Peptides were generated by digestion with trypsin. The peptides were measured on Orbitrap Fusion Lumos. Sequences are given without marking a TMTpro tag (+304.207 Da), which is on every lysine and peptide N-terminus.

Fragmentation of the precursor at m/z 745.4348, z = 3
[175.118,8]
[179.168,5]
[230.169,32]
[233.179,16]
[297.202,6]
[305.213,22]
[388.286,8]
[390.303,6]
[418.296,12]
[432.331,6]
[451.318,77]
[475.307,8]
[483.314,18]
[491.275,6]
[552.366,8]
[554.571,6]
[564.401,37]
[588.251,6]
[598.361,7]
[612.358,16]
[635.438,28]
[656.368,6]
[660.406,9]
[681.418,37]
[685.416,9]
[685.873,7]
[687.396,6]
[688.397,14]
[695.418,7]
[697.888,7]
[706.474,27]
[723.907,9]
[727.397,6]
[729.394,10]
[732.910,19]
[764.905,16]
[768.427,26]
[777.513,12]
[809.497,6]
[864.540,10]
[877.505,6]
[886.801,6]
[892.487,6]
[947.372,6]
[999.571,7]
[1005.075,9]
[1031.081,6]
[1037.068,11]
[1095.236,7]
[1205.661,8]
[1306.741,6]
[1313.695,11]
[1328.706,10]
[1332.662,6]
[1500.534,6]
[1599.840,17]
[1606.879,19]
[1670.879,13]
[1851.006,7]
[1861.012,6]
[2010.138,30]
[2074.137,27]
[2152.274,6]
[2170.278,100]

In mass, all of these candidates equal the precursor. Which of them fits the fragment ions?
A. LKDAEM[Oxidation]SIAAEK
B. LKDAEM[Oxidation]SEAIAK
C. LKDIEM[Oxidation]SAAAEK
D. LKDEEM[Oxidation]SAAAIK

LKDEEM[Oxidation]SAAAIK, listed as D.

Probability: 0.99
Identified fragments: 451.318 y1; 564.401 y2; 635.438 y3; 706.474 y4; 305.213 intact tag; 1606.879 b10-CH4SO; 483.314 b3++; 1599.840 b9; 612.358 b5++; 764.905 b8++; 1670.879 b10; 418.296 b1; 777.513 y5; 864.540 y6; 729.394 b7++; 1205.661 y9-CH4SO; 685.873 b6++; 892.487 b11++; 1306.741 b6-CH4SO; 390.303 a1